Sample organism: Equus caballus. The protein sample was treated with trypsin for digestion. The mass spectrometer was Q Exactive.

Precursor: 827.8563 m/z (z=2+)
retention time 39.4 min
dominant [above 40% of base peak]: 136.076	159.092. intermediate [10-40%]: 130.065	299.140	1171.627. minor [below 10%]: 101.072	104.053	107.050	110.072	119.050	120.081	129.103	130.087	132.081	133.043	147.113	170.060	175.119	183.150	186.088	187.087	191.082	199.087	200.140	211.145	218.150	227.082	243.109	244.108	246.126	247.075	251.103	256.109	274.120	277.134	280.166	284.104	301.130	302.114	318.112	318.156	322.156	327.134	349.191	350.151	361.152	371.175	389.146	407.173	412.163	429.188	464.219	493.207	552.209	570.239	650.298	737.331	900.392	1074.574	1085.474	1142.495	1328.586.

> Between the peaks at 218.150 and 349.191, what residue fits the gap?
It works out to 131.041, which fits methionine (M) (residue mass 131.040).

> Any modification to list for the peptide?
Nope.

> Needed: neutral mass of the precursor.
Neutral mass = 2 × (m/z − 1.00728) = 1653.698 Da.

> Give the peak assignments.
{"101.07": "imm(Q)", "104.05": "imm(M)", "129.10": "y1-H2O", "130.09": "y1-NH3", "136.08": "imm(Y)", "147.11": "y1", "159.09": "imm(W)", "186.09": "GQ internal", "200.14": "y2-H2O", "218.15": "y2", "243.11": "GGQ internal", "244.11": "WG internal", "246.13": "SW-CO internal", "247.08": "DM internal", "251.10": "YS internal", "256.11": "SW-H2O internal", "274.12": "SW internal", "299.14": "a2", "301.13": "WGG internal", "302.11": "WD internal", "318.11": "DMA internal", "322.16": "YW-CO internal", "327.13": "b2", "349.19": "y3", "350.15": "YW internal", "389.15": "SWD internal", "407.17": "YWG internal", "429.19": "WGGQ internal", "464.22": "y4", "552.21": "YSWD internal", "570.24": "b4", "650.30": "y5", "737.33": "y6", "900.39": "y7", "1085.47": "y9", "1142.50": "y10", "1328.59": "y11"}

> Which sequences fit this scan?
YYWGGQYSWDMAK 0.99

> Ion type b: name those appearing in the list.
b2 and b4.

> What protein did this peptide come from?
Fibrinogen beta chain (FGB, F6PH38), residues 450 to 462.

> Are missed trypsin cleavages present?
Zero missed sites.